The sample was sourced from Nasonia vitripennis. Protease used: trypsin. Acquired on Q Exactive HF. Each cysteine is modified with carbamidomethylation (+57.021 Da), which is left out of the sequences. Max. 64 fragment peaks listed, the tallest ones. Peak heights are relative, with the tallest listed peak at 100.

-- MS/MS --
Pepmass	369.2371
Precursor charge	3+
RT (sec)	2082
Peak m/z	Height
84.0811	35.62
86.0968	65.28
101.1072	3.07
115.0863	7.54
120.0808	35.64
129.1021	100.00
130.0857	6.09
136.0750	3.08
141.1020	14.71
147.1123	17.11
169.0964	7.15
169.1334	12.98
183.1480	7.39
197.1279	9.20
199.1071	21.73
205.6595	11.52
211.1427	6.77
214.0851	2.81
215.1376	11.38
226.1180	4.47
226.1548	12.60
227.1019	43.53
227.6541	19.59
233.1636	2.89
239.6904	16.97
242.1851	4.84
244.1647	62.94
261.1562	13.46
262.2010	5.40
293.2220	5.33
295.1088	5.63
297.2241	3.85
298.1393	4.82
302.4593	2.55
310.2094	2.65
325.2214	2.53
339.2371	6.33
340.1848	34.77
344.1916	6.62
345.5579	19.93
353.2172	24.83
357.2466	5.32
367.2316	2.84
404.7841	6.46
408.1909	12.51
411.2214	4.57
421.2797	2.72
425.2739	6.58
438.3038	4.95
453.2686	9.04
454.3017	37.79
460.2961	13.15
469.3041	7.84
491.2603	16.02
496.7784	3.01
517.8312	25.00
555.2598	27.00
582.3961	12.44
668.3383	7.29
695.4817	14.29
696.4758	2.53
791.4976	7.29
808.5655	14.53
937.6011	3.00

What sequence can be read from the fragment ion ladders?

The neutral mass of the precursor (m/z 369.2371, 3+) is 1104.689 Da.

y-ion series, C-terminus onward, starting at 19.018 (water plus a proton):
y1 147.1123: +128.0945 = K
y2 244.1647: +97.0524 = P
y3 357.2466: +113.0819 = L/I
y4 454.3017: +97.0551 = P
y5 582.3961: +128.0944 = K
y6 695.4817: +113.0856 = L/I
y7 808.5655: +113.0838 = L/I
y8 937.6011: +129.0356 = E
Last y ion to whole peptide (MH+): 168.10 = possibly A + P

b-ion ladder, read starting at the N-terminus, from a single proton (1.007):
b2 169.0964: +168.0891 = possibly A + P
b3 298.1393: +129.0429 = E
b4 411.2214: +113.0821 = L/I

Putting the steps together: <168.0891>ELLKPLPK. This is not a full sequence. L stands for leucine or isoleucine, which have the same mass.

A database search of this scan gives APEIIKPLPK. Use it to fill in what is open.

AP weighs 168.090, for the gap of 168.0891.
Whole peptide: calculated 1104.691 Da, measured 1104.689.

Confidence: 0.99
Peaks accounted for: 84.0811 K-NH3 immonium; 86.0968 L/I immonium; 101.1072 K immonium; 129.1021 y_1-H2O; 130.0857 y_1-NH3; 141.1020 a_2; 147.1123 y_1; 169.0964 b_2; 226.1548 y_2-H2O; 227.6541 y_4^2; 244.1647 y_2; 298.1393 b_3; 340.1848 int. PEI; 345.5579 y_9^3; 357.2466 y_3; 404.7841 y_7^2; 411.2214 b_4; 453.2686 int. PEII; 454.3017 y_4; 460.2961 y_8-H2O^2; 469.3041 y_8^2; 517.8312 y_9^2; 582.3961 y_5; 695.4817 y_6; 808.5655 y_7; 937.6011 y_8
Probably mixed in: IKPVLFM(ox)NK [z=3] - 242.1851 b_2; 261.1562 y_2; 339.2371 b_3; 408.1909 y_3; 438.3038 b_4; 555.2598 y_4; 668.3383 y_5